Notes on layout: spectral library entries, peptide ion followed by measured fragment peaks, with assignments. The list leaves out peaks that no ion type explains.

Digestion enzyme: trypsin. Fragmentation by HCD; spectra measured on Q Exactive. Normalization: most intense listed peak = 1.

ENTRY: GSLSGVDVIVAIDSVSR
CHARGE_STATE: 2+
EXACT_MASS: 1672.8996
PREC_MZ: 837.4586
  m/z (Th)  abundance Annotation
--------------------------------
  1173.645      1.000        y11
   846.466      0.945         y8
   959.550      0.942         y9
   747.399      0.704         y7
   676.361      0.338         y6
  1058.619      0.315        y10
  1329.734      0.314        y13
   563.279      0.292         y5
   483.255      0.235     b6-H2O
   240.134      0.219     b3-H2O
   697.351      0.177     b8-H2O
  1416.765      0.176        y14
   175.119      0.169         y1
   201.123      0.164     int SL
   715.360      0.159         b8
  1272.712      0.147        y12
   359.155      0.141   int SGVD
   598.279      0.130     b7-H2O
   345.178      0.128         b4
   828.447      0.121         b9
   616.293      0.109         b7
   143.118      0.109  int VA-CO
   501.266      0.107         b6
   258.144      0.104         b3
   384.190      0.103     b5-H2O
   327.168      0.100     b4-H2O
   171.112      0.077     int VA
Probability correct: 0.99

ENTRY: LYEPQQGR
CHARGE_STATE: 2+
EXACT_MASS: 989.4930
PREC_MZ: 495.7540
  m/z (Th)  abundance Annotation
--------------------------------
   585.310      1.000         y5
   249.159      0.950         a2
    86.097      0.880   imm(L/I)
   136.076      0.561     imm(Y)
   277.154      0.422         b2
   714.351      0.391         y6
    70.066      0.311     imm(P)
   293.159      0.257       y5++
   175.119      0.203         y1
   158.092      0.104     y1-NH3
   696.346      0.095     y6-H2O
    84.045      0.088 imm(E-H2O)
   232.140      0.085         y2
   101.071      0.081     imm(Q)
   877.419      0.077         y7
   360.196      0.071         y3
   488.256      0.067         y4
   293.113      0.066     int YE
   265.118      0.066  int YE-CO
   102.055      0.037     imm(E)
Probability correct: 0.99